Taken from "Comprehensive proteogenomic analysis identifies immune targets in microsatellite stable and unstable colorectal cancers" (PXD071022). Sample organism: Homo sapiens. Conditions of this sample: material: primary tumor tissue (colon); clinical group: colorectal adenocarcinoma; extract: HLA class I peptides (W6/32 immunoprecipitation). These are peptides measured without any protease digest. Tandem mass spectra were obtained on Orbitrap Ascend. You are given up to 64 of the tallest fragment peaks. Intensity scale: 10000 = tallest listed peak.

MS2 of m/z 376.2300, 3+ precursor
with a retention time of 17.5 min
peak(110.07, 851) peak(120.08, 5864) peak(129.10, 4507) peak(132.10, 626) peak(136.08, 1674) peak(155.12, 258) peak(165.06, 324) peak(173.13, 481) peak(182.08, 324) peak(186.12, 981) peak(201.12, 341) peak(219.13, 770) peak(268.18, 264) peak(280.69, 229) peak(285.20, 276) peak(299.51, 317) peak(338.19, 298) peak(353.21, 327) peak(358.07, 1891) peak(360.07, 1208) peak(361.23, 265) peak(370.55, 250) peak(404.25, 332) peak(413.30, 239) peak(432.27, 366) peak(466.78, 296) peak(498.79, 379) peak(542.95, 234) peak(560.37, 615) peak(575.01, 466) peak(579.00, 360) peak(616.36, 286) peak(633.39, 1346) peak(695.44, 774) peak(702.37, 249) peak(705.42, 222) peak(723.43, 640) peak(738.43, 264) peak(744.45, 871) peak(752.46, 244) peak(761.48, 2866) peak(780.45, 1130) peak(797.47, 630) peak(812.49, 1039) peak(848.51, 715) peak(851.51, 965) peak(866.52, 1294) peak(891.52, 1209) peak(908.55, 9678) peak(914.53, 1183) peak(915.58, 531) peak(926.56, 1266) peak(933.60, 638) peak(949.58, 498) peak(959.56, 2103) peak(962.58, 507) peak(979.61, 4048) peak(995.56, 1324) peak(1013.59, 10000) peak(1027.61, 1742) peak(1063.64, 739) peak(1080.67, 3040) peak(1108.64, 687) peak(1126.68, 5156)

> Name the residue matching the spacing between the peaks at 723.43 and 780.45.
The two peaks differ by 57.02; this matches glycine (G), residue mass 57.02.

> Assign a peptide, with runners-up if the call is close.
FKRKYGKSL
Reliability: high

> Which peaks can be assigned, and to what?
120.08 -> immonium F, 132.10 -> y1, 136.08 -> immonium Y, 201.12 -> y2-18, 219.13 -> y2, 280.69 -> b4^2+, 353.21 -> b5-18^2+, 370.55 -> p-17^3+, 404.25 -> y4, 413.30 -> internal-KRK, 432.27 -> b3, 560.37 -> b4, 695.44 -> a5, 705.42 -> b5-18, 723.43 -> b5, 752.46 -> a6, 780.45 -> b6, 851.51 -> y7, 891.52 -> b7-17, 908.55 -> b7, 962.58 -> y8-17, 979.61 -> y8, 1126.68 -> p